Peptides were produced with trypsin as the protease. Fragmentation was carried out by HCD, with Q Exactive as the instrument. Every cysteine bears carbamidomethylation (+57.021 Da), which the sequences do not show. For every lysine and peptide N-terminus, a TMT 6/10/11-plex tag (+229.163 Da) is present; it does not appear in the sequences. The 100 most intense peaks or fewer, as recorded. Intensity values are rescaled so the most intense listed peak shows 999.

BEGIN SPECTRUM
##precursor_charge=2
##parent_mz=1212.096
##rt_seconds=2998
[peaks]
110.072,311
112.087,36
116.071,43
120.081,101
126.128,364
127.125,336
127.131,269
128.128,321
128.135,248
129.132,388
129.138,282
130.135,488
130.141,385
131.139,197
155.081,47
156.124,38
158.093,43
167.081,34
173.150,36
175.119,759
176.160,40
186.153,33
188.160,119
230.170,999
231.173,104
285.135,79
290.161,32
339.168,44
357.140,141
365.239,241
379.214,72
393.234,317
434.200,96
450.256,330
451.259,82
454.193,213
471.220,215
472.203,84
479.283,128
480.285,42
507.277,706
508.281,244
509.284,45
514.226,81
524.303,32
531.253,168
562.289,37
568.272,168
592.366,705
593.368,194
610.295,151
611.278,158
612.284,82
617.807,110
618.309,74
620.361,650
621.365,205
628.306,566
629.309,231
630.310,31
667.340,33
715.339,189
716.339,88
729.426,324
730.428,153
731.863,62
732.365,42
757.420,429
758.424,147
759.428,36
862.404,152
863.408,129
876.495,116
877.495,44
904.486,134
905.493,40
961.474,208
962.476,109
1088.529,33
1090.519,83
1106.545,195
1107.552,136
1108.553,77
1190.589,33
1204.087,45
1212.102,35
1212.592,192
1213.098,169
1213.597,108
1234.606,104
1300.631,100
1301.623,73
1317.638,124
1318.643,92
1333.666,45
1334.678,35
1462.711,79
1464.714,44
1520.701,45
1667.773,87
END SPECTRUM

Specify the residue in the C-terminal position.
It is arginine (R).

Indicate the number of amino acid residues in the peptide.
Number of residues: 20.

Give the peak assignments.
175.12 y1
434.20 y4
531.25 y5
628.31 y6
715.34 y7
862.40 y8
961.47 y9
1090.52 y10
1317.64 y12
393.23 b1
450.26 b2
507.28 b3
620.36 b4
757.42 b5
904.49 b6
1106.55 b8
1234.61 b9
1333.67 b10
667.34 b10++
1462.71 b11
731.86 b11++
158.09 y1-NH3
514.23 y5-NH3
610.30 y6-H2O
611.28 y6-NH3
1088.53 b8-H2O
365.24 a1
479.28 a3
592.37 a4
729.43 a5
876.50 a6
1212.10 prec++
155.08 int. PG
285.14 int. HF
339.17 int. SPPG
357.14 int. PGSD
454.19 int. PPGSD
472.20 int. DQVE
110.07 H immonium
112.09 R-NH3 immonium
120.08 F immonium
230.17 cleaved tag
126.13 reporter ion
127.13 reporter ion
127.13 reporter ion
128.13 reporter ion
128.14 reporter ion
129.13 reporter ion
129.14 reporter ion
130.14 reporter ion
130.14 reporter ion
131.14 reporter ion
231.17 cleaved tag M+1
451.26 b2 M+1
480.29 a3 M+1
508.28 b3 M+1
509.28 b3 M+2
593.37 a4 M+1
612.28 y6-NH3 M+1
621.37 b4 M+1
629.31 y6 M+1
630.31 y6 M+2
716.34 y7 M+1
730.43 a5 M+1
732.37 b11++ M+1
758.42 b5 M+1
759.43 b5 M+2
863.41 y8 M+1
877.50 a6 M+1
905.49 b6 M+1
962.48 y9 M+1
1107.55 b8 M+1
1108.55 b8 M+2
1318.64 y12 M+1
1334.68 b10 M+1

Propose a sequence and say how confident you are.
YGGLHFSDQVEVFSPPGSDR (near certain, 99%)

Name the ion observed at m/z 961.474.
The peak at m/z 961.474 belongs to y9, i.e. the last 9 residues (VFSPPGSDR), charge 1+.